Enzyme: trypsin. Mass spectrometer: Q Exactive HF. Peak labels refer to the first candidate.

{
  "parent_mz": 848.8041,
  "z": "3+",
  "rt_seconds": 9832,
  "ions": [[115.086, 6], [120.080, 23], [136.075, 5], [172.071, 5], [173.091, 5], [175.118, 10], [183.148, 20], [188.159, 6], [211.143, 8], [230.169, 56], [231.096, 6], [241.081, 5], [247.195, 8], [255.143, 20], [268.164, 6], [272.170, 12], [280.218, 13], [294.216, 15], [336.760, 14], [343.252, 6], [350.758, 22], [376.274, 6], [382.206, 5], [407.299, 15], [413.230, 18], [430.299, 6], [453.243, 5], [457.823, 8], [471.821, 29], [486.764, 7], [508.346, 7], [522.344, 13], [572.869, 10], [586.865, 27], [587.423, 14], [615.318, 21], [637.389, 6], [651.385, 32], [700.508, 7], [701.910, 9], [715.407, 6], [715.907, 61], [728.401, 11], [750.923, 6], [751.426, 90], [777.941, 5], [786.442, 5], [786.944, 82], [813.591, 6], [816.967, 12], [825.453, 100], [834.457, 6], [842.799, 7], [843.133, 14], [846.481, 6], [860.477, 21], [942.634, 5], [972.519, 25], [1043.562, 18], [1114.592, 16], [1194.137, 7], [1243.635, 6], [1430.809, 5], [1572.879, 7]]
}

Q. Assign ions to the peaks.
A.
y1+ +R 175.118
y2+ +P 272.170
y6+ 615.318
y7+ +L 728.401
y8+ +P 825.453
y8++ 413.230
y9+ +F 972.519
y9++ 486.764
y10+ +A 1043.562
y11+ +A 1114.592
y12+ +E 1243.635
b1+ +[+229.1629]-K[+229.1629] 587.423
b1++ 294.216
b2+ +L 700.508
b2++ 350.758
b3+ +L 813.591
b3++ 407.299
b4+ +E 942.634
b4++ 471.821
b5++ +T 522.344
b6++ +E 586.865
b7++ +E 651.385
b8+ +E 1430.809
b8++ 715.907
b9++ +A 751.426
b10+ +A 1572.879
b10++ 786.944
b11++ +F 860.477
y2-NH3+ 255.143
b10-H2O++ 777.941
precursor-H2O+++ 842.799
precursor-NH3+++ 843.133
int. GN 172.071
int. AT 173.091
int. PL-CO 183.148
int. PL 211.143
int. ET 231.096
int. PLG 268.164
int. PLGN 382.206
int. PLGNA 453.243
immonium F 120.080
cleaved tag 230.169

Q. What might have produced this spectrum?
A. [+229.1629]-K[+229.1629]LLETEEEAAFPLGNATPR
Reliability: 99%